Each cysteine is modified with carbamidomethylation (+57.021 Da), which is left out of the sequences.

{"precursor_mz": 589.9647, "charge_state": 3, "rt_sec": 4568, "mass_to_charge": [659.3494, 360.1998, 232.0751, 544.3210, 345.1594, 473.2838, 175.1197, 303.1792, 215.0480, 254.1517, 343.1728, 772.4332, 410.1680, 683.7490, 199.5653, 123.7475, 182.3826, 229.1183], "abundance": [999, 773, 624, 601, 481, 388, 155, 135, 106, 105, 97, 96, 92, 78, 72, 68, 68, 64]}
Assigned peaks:
175.1197,y1
229.1183,int ID
232.0751,b2
303.1792,y3
343.1728,y4-NH3
345.1594,b3
360.1998,y4
473.2838,y5
544.3210,y6
659.3494,y7
772.4332,y8
Matches:
1. ACIIFFDEIDAIGGAR: high
Modifications: only the fixed ones
Calculated monoisotopic mass: 1766.8662 Da
Mass error: +3.5 ppm
From protein: 26S proteasome regulatory subunit 7 homolog (SMACR_00604, A0A8S8ZNW1)
Location: 275-290
Order not shown by the fragments: A1-C2, I4-E8, G14-A15

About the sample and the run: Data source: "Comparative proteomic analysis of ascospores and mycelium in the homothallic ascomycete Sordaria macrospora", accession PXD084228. Sample species: Sordaria macrospora. Recorded for this sample: genotype: wild type; medium: SWG medium. For digestion, trypsin was used. Fragmentation by HCD; spectra measured on Q Exactive HF.